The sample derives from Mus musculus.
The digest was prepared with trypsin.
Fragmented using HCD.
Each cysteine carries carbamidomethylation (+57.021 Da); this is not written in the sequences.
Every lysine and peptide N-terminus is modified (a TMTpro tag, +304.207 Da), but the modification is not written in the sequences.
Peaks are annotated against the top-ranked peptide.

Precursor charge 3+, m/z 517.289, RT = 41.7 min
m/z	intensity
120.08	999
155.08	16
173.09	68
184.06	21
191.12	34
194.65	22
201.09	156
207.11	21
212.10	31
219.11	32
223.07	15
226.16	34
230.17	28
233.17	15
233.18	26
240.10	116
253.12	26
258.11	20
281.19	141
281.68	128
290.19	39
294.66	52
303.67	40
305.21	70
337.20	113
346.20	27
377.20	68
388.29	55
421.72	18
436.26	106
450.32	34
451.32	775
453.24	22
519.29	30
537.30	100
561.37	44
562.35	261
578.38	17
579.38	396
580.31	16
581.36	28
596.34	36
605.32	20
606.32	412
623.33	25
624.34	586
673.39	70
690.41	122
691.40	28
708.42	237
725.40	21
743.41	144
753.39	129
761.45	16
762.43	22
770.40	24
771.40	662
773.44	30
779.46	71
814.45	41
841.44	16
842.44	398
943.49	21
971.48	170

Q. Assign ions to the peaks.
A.
451.32  y1 +K
226.16  y1++
579.38  y2 +Q
290.19  y2++
708.42  y3 +E
779.46  y4 +A
436.26  b1 +M
537.30  b2 +T
624.34  b3 +S
771.40  b4 +F
842.44  b5 +A
971.48  b6 +E
561.37  y2-H2O
562.35  y2-NH3
281.68  y2-NH3++
690.41  y3-H2O
691.40  y3-NH3
346.20  y3-NH3++
761.45  y4-H2O
762.43  y4-NH3
519.29  b2-H2O
606.32  b3-H2O
753.39  b4-H2O
596.34  a3
743.41  a4
814.45  a5
943.49  a6
173.09  AE-CO internal
191.12  FA-CO internal
201.09  AE internal
219.11  FA internal
240.10  EQ-H2O internal
258.11  EQ internal
120.08  Imm-F
305.21  cleaved tag

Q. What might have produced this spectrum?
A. MTSFAEQK
Assignment confidence: 99%

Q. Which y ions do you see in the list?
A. y1, y2, y3 and y4.

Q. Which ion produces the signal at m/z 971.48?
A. Peak at m/z 971.48, assigned b6: the first 6 residues (MTSFAE), charge 1+.

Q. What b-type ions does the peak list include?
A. b1, b2, b3, b4, b5 and b6.